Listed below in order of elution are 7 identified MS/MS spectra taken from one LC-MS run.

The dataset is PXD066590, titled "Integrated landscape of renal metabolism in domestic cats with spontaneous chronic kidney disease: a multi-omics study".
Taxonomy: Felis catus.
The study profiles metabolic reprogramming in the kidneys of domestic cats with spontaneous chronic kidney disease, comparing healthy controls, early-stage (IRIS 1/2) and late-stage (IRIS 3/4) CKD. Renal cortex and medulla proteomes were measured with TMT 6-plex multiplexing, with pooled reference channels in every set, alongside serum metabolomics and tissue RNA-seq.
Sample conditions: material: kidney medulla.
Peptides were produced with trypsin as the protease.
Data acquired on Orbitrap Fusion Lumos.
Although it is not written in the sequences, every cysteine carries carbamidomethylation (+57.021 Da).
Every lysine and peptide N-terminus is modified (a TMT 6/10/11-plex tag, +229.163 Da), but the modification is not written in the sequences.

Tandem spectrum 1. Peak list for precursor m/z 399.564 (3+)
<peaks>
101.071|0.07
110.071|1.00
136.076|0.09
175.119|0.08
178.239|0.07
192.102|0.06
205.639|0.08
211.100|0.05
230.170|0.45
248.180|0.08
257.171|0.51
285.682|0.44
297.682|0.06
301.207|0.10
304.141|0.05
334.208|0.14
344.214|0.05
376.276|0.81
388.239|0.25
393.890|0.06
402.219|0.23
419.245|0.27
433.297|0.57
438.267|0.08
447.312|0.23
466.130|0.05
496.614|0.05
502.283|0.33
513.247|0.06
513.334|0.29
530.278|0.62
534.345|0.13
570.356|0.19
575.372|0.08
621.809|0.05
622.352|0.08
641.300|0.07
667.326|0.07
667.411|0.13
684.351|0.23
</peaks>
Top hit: DGQPGHK (near certain, 99%)
Monoisotopic mass: 1195.6715 Da | Intensity explained: 68% | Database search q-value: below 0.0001
Peak assignments:
<peaks>
101.071|0.07 = immonium Q
110.071|1.00 = immonium H
136.076|0.09 = unassigned
175.119|0.08 = unassigned
178.239|0.07 = unassigned
192.102|0.06 = unassigned
205.639|0.08 = unassigned
211.100|0.05 = unassigned
230.170|0.45 = intact tag
248.180|0.08 = unassigned
257.171|0.51 = y2^2+
285.682|0.44 = y3^2+
297.682|0.06 = unassigned
301.207|0.10 = unassigned
304.141|0.05 = unassigned
334.208|0.14 = y4^2+
344.214|0.05 = unassigned
376.276|0.81 = y1
388.239|0.25 = unassigned
393.890|0.06 = p-NH3^3+
402.219|0.23 = b2
419.245|0.27 = unassigned
433.297|0.57 = unassigned
438.267|0.08 = unassigned
447.312|0.23 = unassigned
466.130|0.05 = unassigned
496.614|0.05 = unassigned
502.283|0.33 = a3
513.247|0.06 = b3-NH3
513.334|0.29 = y2
530.278|0.62 = b3
534.345|0.13 = unassigned
570.356|0.19 = y3
575.372|0.08 = unassigned
621.809|0.05 = unassigned
622.352|0.08 = unassigned
641.300|0.07 = unassigned
667.326|0.07 = b5-NH3
667.411|0.13 = y4
684.351|0.23 = b5
</peaks>

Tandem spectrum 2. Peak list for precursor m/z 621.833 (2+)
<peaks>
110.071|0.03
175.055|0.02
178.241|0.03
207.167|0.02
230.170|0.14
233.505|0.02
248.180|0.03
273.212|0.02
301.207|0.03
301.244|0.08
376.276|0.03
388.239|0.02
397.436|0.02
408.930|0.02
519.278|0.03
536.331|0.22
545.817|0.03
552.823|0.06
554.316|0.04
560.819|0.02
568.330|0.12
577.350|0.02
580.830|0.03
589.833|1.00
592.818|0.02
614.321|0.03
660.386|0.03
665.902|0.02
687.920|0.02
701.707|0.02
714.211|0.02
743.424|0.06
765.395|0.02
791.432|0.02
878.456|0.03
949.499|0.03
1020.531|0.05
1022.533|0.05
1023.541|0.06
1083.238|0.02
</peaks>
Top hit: ASMM[Oxidation]NSK (very likely, 85%)
Monoisotopic mass: 1241.6514 Da | Intensity explained: 54% | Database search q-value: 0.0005
Peak assignments:
<peaks>
110.071|0.03 = unassigned
175.055|0.02 = unassigned
178.241|0.03 = unassigned
207.167|0.02 = unassigned
230.170|0.14 = intact tag
233.505|0.02 = unassigned
248.180|0.03 = unassigned
273.212|0.02 = a1
301.207|0.03 = b1
301.244|0.08 = unassigned
376.276|0.03 = y1
388.239|0.02 = b2
397.436|0.02 = unassigned
408.930|0.02 = unassigned
519.278|0.03 = b3
536.331|0.22 = unassigned
545.817|0.03 = unassigned
552.823|0.06 = unassigned
554.316|0.04 = unassigned
560.819|0.02 = unassigned
568.330|0.12 = unassigned
577.350|0.02 = y3
580.830|0.03 = unassigned
589.833|1.00 = p-CH4SO^2+
592.818|0.02 = unassigned
614.321|0.03 = unassigned
660.386|0.03 = y4-CH4SO
665.902|0.02 = unassigned
687.920|0.02 = unassigned
701.707|0.02 = unassigned
714.211|0.02 = unassigned
743.424|0.06 = unassigned
765.395|0.02 = unassigned
791.432|0.02 = y5-CH4SO
878.456|0.03 = y6-CH4SO
949.499|0.03 = unassigned
1020.531|0.05 = unassigned
1022.533|0.05 = unassigned
1023.541|0.06 = unassigned
1083.238|0.02 = unassigned
</peaks>

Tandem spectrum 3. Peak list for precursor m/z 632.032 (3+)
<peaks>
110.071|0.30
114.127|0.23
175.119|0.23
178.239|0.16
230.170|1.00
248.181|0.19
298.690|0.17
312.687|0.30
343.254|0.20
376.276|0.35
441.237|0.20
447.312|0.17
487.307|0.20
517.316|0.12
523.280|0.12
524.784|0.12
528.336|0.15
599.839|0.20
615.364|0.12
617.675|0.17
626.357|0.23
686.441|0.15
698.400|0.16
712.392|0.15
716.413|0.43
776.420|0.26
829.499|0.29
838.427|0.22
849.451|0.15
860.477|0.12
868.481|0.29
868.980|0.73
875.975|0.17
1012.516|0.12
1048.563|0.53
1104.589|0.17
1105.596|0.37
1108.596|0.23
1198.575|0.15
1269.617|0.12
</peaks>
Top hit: IQGSTIPINQARPNR (near certain, 99%)
Monoisotopic mass: 1893.0747 Da | Intensity explained: 42% | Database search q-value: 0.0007
Peak assignments:
<peaks>
110.071|0.30 = unassigned
114.127|0.23 = unassigned
175.119|0.23 = y1
178.239|0.16 = unassigned
230.170|1.00 = intact tag
248.181|0.19 = unassigned
298.690|0.17 = unassigned
312.687|0.30 = unassigned
343.254|0.20 = b1
376.276|0.35 = unassigned
441.237|0.20 = unassigned
447.312|0.17 = unassigned
487.307|0.20 = unassigned
517.316|0.12 = unassigned
523.280|0.12 = unassigned
524.784|0.12 = y9-NH3^2+
528.336|0.15 = b3
599.839|0.20 = unassigned
615.364|0.12 = b4
617.675|0.17 = unassigned
626.357|0.23 = p-NH3^3+
686.441|0.15 = unassigned
698.400|0.16 = b5-H2O
712.392|0.15 = y13^2+
716.413|0.43 = b5
776.420|0.26 = y14^2+
829.499|0.29 = b6
838.427|0.22 = y7-NH3
849.451|0.15 = unassigned
860.477|0.12 = unassigned
868.481|0.29 = unassigned
868.980|0.73 = unassigned
875.975|0.17 = unassigned
1012.516|0.12 = unassigned
1048.563|0.53 = y9-NH3
1104.589|0.17 = unassigned
1105.596|0.37 = unassigned
1108.596|0.23 = unassigned
1198.575|0.15 = unassigned
1269.617|0.12 = unassigned
</peaks>

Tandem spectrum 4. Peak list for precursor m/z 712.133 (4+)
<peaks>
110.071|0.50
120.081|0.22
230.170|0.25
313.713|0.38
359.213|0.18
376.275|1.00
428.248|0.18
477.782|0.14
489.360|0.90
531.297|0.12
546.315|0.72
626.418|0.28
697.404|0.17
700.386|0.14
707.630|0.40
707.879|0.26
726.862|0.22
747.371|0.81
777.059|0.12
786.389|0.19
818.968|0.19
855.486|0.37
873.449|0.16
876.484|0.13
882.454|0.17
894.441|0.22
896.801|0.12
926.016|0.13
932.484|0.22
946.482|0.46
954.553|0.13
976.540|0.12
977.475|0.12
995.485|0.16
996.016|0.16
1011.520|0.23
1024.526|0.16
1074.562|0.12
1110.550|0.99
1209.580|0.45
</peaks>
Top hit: EATTDFTVDSRPLTQVGGDHIK (near certain, 99%)
Monoisotopic mass: 2844.5023 Da | Intensity explained: 93% | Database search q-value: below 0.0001
Peak assignments:
<peaks>
110.071|0.50 = immonium H
120.081|0.22 = immonium F
230.170|0.25 = intact tag
313.713|0.38 = y3^2+
359.213|0.18 = b1
376.275|1.00 = y1
428.248|0.18 = y6^2+
477.782|0.14 = y7^2+
489.360|0.90 = y2
531.297|0.12 = b3
546.315|0.72 = y13^3+
626.418|0.28 = y3
697.404|0.17 = y11^2+
700.386|0.14 = y17^3+
707.630|0.40 = p-H2O^4+
707.879|0.26 = p-NH3^4+
726.862|0.22 = b11^2+
747.371|0.81 = b5
777.059|0.12 = unassigned
786.389|0.19 = b20^3+
818.968|0.19 = y13^2+
855.486|0.37 = y6
873.449|0.16 = b14-H2O^2+
876.484|0.13 = y14^2+
882.454|0.17 = b14^2+
894.441|0.22 = b6
896.801|0.12 = unassigned
926.016|0.13 = y15^2+
932.484|0.22 = unassigned
946.482|0.46 = b15^2+
954.553|0.13 = y7
976.540|0.12 = y16^2+
977.475|0.12 = b7-H2O
995.485|0.16 = b7
996.016|0.16 = b16^2+
1011.520|0.23 = unassigned
1024.526|0.16 = b17^2+
1074.562|0.12 = unassigned
1110.550|0.99 = b19^2+
1209.580|0.45 = b9
</peaks>

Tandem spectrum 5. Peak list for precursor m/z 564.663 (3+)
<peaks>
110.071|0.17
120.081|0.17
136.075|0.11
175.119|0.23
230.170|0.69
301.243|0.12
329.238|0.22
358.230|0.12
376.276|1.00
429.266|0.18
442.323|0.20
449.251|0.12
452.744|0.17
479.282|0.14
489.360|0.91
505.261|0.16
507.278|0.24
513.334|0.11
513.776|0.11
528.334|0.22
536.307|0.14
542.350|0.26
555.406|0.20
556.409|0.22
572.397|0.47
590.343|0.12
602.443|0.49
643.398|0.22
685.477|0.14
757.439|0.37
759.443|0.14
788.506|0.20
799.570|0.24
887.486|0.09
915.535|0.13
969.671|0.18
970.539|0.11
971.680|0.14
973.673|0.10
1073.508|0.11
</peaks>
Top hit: QALTNM[Oxidation]GEILK (near certain, 99%)
Monoisotopic mass: 1690.9693 Da | Intensity explained: 48% | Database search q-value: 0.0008
Peak assignments:
<peaks>
110.071|0.17 = unassigned
120.081|0.17 = unassigned
136.075|0.11 = unassigned
175.119|0.23 = unassigned
230.170|0.69 = intact tag
301.243|0.12 = unassigned
329.238|0.22 = unassigned
358.230|0.12 = b1
376.276|1.00 = y1
429.266|0.18 = b2
442.323|0.20 = unassigned
449.251|0.12 = unassigned
452.744|0.17 = unassigned
479.282|0.14 = unassigned
489.360|0.91 = y2
505.261|0.16 = unassigned
507.278|0.24 = unassigned
513.334|0.11 = unassigned
513.776|0.11 = unassigned
528.334|0.22 = unassigned
536.307|0.14 = unassigned
542.350|0.26 = b3
555.406|0.20 = unassigned
556.409|0.22 = unassigned
572.397|0.47 = unassigned
590.343|0.12 = unassigned
602.443|0.49 = y3
643.398|0.22 = b4
685.477|0.14 = unassigned
757.439|0.37 = b5
759.443|0.14 = unassigned
788.506|0.20 = y5
799.570|0.24 = unassigned
887.486|0.09 = unassigned
915.535|0.13 = unassigned
969.671|0.18 = unassigned
970.539|0.11 = unassigned
971.680|0.14 = unassigned
973.673|0.10 = unassigned
1073.508|0.11 = b8-NH3
</peaks>

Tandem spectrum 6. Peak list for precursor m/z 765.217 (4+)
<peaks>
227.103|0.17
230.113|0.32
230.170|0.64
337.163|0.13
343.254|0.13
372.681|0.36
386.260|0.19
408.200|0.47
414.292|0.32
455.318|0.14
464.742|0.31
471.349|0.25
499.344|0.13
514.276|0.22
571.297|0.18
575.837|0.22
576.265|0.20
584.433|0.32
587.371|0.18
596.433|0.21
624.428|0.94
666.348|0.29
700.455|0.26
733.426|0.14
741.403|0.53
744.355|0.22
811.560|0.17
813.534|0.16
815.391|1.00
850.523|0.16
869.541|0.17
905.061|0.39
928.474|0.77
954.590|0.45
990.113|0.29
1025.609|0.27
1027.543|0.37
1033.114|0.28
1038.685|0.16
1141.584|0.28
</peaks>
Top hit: LAPIPETQAVAIKEIAIQTNLLPR (very likely, 90%)
Monoisotopic mass: 3056.8367 Da | Intensity explained: 31% | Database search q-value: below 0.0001
Peak assignments:
<peaks>
227.103|0.17 = unassigned
230.113|0.32 = unassigned
230.170|0.64 = intact tag
337.163|0.13 = unassigned
343.254|0.13 = b1
372.681|0.36 = unassigned
386.260|0.19 = unassigned
408.200|0.47 = unassigned
414.292|0.32 = b2
455.318|0.14 = unassigned
464.742|0.31 = unassigned
471.349|0.25 = unassigned
499.344|0.13 = unassigned
514.276|0.22 = unassigned
571.297|0.18 = unassigned
575.837|0.22 = unassigned
576.265|0.20 = unassigned
584.433|0.32 = unassigned
587.371|0.18 = unassigned
596.433|0.21 = a4
624.428|0.94 = b4
666.348|0.29 = int(PIPETQ)
700.455|0.26 = unassigned
733.426|0.14 = unassigned
741.403|0.53 = unassigned
744.355|0.22 = unassigned
811.560|0.17 = unassigned
813.534|0.16 = unassigned
815.391|1.00 = unassigned
850.523|0.16 = b6
869.541|0.17 = y13^2+
905.061|0.39 = y14^2+
928.474|0.77 = unassigned
954.590|0.45 = unassigned
990.113|0.29 = y16^2+
1025.609|0.27 = y9
1027.543|0.37 = unassigned
1033.114|0.28 = unassigned
1038.685|0.16 = unassigned
1141.584|0.28 = unassigned
</peaks>

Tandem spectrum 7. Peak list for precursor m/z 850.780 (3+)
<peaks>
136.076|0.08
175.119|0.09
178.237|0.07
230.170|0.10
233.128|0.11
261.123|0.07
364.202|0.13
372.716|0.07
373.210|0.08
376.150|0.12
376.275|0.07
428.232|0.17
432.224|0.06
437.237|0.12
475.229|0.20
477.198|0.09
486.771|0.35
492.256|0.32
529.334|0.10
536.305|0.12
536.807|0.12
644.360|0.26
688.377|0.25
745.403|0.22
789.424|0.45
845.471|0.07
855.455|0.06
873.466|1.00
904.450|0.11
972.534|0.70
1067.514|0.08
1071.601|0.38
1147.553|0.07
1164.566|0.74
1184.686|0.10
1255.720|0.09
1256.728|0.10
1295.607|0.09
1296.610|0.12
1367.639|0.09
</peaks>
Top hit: WLDTQVVLAMPYDTPVPGYR (near certain, 99%)
Monoisotopic mass: 2549.3191 Da | Intensity explained: 80% | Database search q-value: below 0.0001
Peak assignments:
<peaks>
136.076|0.08 = immonium Y
175.119|0.09 = y1
178.237|0.07 = unassigned
230.170|0.10 = intact tag
233.128|0.11 = int(PY-CO)
261.123|0.07 = int(PY)
364.202|0.13 = unassigned
372.716|0.07 = unassigned
373.210|0.08 = unassigned
376.150|0.12 = int(PYD)
376.275|0.07 = unassigned
428.232|0.17 = unassigned
432.224|0.06 = unassigned
437.237|0.12 = unassigned
475.229|0.20 = y4-NH3
477.198|0.09 = int(PYDT)
486.771|0.35 = unassigned
492.256|0.32 = y4
529.334|0.10 = b2
536.305|0.12 = unassigned
536.807|0.12 = unassigned
644.360|0.26 = b3
688.377|0.25 = y6
745.403|0.22 = b4
789.424|0.45 = y7
845.471|0.07 = a5
855.455|0.06 = b5-H2O
873.466|1.00 = b5
904.450|0.11 = y8
972.534|0.70 = b6
1067.514|0.08 = y9
1071.601|0.38 = b7
1147.553|0.07 = unassigned
1164.566|0.74 = y10
1184.686|0.10 = b8
1255.720|0.09 = b9
1256.728|0.10 = b9 M+1
1295.607|0.09 = y11
1296.610|0.12 = y11 M+1
1367.639|0.09 = unassigned
</peaks>